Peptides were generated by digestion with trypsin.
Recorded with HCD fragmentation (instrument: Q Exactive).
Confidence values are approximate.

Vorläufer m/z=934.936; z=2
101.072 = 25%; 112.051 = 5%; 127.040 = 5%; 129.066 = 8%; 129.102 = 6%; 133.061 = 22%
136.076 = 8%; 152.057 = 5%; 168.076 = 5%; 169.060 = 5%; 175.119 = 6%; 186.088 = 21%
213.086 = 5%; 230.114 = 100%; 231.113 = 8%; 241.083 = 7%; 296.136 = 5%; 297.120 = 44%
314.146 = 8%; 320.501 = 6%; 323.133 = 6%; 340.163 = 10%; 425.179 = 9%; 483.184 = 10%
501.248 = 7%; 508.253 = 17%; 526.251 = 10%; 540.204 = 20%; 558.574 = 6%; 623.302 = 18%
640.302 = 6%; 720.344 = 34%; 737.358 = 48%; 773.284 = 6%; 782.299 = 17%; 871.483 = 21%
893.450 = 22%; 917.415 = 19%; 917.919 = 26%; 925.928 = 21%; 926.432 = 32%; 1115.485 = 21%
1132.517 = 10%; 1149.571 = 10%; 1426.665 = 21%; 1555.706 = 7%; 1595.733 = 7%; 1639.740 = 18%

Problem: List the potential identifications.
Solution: QGQEGGYQQRPPGQQPN
Confidence: high

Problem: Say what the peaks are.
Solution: 101.07 [a1] | 133.06 [y1] | 136.08 [imm Y] | 168.08 [b2-H2O] | 169.06 [b2-NH3] | 186.09 [b2] | 213.09 [y2-NH3] | 230.11 [y2] | 296.14 [b3-H2O] | 297.12 [b3-NH3] | 314.15 [b3] | 340.16 [y3-H2O] | 425.18 [b4-H2O] | 483.18 [b5-NH3] | 508.25 [int. PPGQQ] | 540.20 [b6-NH3] | 640.30 [y6] | 720.34 [y7-NH3] | 737.36 [y7] | 893.45 [y8] | 925.93 [precursor-H2O^2+] | 926.43 [precursor-NH3^2+] | 1115.49 [b10-NH3] | 1132.52 [b10] | 1149.57 [y10] | 1426.67 [y13] | 1555.71 [y14] | 1639.74 [b15]

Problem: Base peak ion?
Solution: The ion at m/z 230.114 is y2, corresponding to the last 2 residues (PN), charge 1+.

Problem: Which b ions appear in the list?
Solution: b2, b3, b10 and b15.